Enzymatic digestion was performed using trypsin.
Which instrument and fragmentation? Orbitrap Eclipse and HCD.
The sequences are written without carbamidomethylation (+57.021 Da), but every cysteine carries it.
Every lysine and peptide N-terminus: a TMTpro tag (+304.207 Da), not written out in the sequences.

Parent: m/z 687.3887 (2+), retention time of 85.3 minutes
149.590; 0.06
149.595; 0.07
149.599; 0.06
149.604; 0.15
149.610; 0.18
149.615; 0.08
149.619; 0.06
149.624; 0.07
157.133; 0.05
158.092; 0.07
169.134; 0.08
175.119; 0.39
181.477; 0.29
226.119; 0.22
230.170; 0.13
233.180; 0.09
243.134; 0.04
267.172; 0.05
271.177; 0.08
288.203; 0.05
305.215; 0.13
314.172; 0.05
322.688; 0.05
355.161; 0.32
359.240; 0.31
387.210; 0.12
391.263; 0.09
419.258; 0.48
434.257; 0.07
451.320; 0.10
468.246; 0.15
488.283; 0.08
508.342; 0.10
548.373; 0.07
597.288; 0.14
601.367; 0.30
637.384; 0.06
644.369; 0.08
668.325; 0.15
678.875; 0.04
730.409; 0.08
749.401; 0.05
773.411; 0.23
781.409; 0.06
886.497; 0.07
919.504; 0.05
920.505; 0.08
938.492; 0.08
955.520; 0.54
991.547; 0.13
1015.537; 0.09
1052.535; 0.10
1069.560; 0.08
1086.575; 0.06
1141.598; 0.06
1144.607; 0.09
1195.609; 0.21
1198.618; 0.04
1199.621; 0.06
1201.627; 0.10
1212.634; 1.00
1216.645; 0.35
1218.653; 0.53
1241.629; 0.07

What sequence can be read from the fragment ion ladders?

The uncharged mass of the precursor at m/z 687.3887 (2+) is 1372.763 Da.

y series from the C-terminal end, starting value H2O + H+ (19.018):
y1 175.119: +156.101 = R
y2 288.203: +113.084 = L/I
y3 359.240: +71.037 = A
y4 488.283: +129.043 = E
y5 601.367: +113.084 = L/I
y6 730.409: +129.042 = E
y8 955.520: +225.111 = possibly P + Q (order not shown)
Between the last y ion and the whole peptide (MH+): 418.25 = N with the terminal +304.21

b ladder, starting at 1.007 for a proton, read from the N-terminus:
b1 419.258: +418.251 = N with the terminal +304.21
b3 644.369: +225.111 = possibly P + Q (order not shown)
b4 773.411: +129.042 = E
b5 886.497: +113.086 = L/I
b6 1015.537: +129.040 = E
b7 1086.575: +71.038 = A
Last b ion to MH+ minus water: 269.18 = possibly L/I + R (order not shown)

Combined: N[gap 225.111]ELEALR. These steps give only the mass of each gap. Each L may be isoleucine.

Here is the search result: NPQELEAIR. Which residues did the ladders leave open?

PQ accounts for the 225.111 gap (calc. 225.111).
Its calculated mass is 1372.764 Da, and the precursor gives 1372.763.

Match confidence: 99%
Peak assignments:
- 158.092: y1-NH3+
- 175.119: y1+
- 271.177: y2-NH3+
- 288.203: y2+
- 305.215: tag ion
- 314.172: internal LEA
- 355.161: internal PQE
- 359.240: y3+
- 391.263: a1+
- 419.258: b1+
- 468.246: internal PQEL
- 488.283: y4+
- 597.288: internal PQELE
- 601.367: y5+
- 644.369: b3+
- 668.325: internal PQELEA
- 678.875: p-NH3++
- 730.409: y6+
- 773.411: b4+
- 886.497: b5+
- 938.492: y8-NH3+
- 955.520: y8+
- 1015.537: b6+
- 1086.575: b7+